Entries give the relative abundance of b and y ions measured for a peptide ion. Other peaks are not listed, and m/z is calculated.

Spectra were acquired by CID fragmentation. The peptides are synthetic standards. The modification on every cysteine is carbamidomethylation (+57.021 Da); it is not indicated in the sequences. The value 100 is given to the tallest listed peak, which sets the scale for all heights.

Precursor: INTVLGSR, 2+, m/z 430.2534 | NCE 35
175.12	11	y1
216.63	3	y4 2+
228.13	53	b2
262.15	6	y2
316.69	2	y6 2+
319.17	60	y3
329.18	25	b3
373.71	3	y7 2+
531.32	38	y5
541.33	24	b5
598.36	3	b6
632.37	100	y6
685.39	1	b7
746.42	13	y7

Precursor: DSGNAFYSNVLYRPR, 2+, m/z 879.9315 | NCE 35
272.17	2	y2
428.27	2	y3
591.34	1	y4
592.24	2	b6
657.85	2	y10 2+
693.37	3	y11 2+
704.42	3	y5
750.39	2	y12 2+
755.30	1	b7
778.90	2	y13 2+
803.49	2	y6
822.42	100	y14 2+
842.33	6	b8
1004.56	2	y8
1167.63	1	y9
1168.53	2	b11
1487.69	3	b13
1584.74	2	b14

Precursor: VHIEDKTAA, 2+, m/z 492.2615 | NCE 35
161.09	3	y2
237.13	70	b2
262.14	2	y3
350.22	26	b3
361.70	1	b6 2+
374.20	1	y7 2+
390.23	6	y4
412.22	7	b7 2+
442.73	62	y8 2+
447.74	44	b8 2+
479.26	8	b4
505.26	7	y5
594.29	6	b5
634.30	24	y6
722.38	11	b6
747.39	100	y7
823.43	5	b7
894.47	1	b8

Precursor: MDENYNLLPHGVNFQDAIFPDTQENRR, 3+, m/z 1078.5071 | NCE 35
402.21	5	y6 2+
508.25	5	y8 2+
581.78	3	y9 2+
653.22	1	b5
673.84	11	y11 2+
731.36	1	y12 2+
749.34	1	b13 2+
803.41	4	y6
868.92	1	y14 2+
880.35	3	b7
925.94	5	y15 2+
975.48	3	y16 2+
993.43	4	b8
1003.99	10	y17 2+
1015.49	1	y8
1036.48	1	b18 2+
1121.04	100	y19 2+
1177.59	20	y20 2+
1227.55	2	b10
1234.13	6	y21 2+
1291.15	10	y22 2+
1346.68	5	y11
1372.68	3	y23 2+
1383.64	1	b12
1429.70	1	y24 2+
1887.83	2	b16

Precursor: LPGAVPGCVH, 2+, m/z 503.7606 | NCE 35
156.08	3	y1
211.14	3	b2
255.15	1	y2
268.17	2	b3
285.13	2	y5 2+
339.20	8	b4
415.18	2	y3
438.27	46	b5
447.22	86	y9 2+
472.20	3	y4
569.25	100	y5
668.32	17	y6
739.36	3	y7
752.38	1	b8
796.38	20	y8
851.44	12	b9
893.43	2	y9

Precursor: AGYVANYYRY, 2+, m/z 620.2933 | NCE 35
182.08	2	y1
292.13	25	b3
338.18	29	y2
391.20	31	b4
425.20	2	y6 2+
462.23	28	b5
474.73	5	y7 2+
501.25	64	y3
529.76	88	b9 2+
556.26	28	y8 2+
576.28	31	b6
664.31	38	y4
739.34	14	b7
778.35	70	y5
849.39	100	y6
902.40	10	b8
948.46	26	y7
1058.51	14	b9
1111.52	1	y8

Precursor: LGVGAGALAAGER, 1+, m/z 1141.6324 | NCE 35
327.20	8	b4
361.18	11	y3
398.24	13	b5
432.22	24	y4
455.26	18	b6
503.26	37	y5
526.30	26	b7
616.34	30	y6
639.38	34	b8
687.38	37	y7
710.42	50	b9
744.40	48	y8
781.46	49	b10
815.44	58	y9
838.48	27	b11
872.46	64	y10
967.52	100	b12
971.53	59	y11
1028.55	35	y12

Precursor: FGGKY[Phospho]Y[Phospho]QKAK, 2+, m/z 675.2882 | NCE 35
218.15	9	y2
262.12	2	b3
317.13	1	b5 2+
346.24	5	y3
390.21	7	b4
438.64	1	b6 2+
474.30	2	y4
480.69	3	y6 2+
502.67	2	b7 2+
544.73	22	y7 2+
566.72	83	b8 2+
573.24	69	y8 2+
601.75	22	y9 2+
602.24	100	b9 2+
633.24	11	b5
717.33	13	y5
876.27	9	b6
960.36	38	y6
1004.33	27	b7
1088.46	2	y7
1132.43	35	b8
1145.48	1	y8
1203.46	10	b9

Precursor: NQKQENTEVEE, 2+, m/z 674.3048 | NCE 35
243.11	5	b2
277.10	12	y2
371.20	3	b3
376.17	7	y3
486.72	4	b8 2+
499.26	6	b4
505.21	8	y4
536.26	31	b9 2+
553.25	2	y9 2+
600.78	100	b10 2+
606.26	14	y5
617.28	7	y10 2+
628.30	19	b5
720.30	6	y6
742.35	21	b6
843.40	7	b7
849.35	7	y7
972.44	20	b8
977.41	3	y8
1071.51	67	b9
1105.50	29	y9
1200.55	5	b10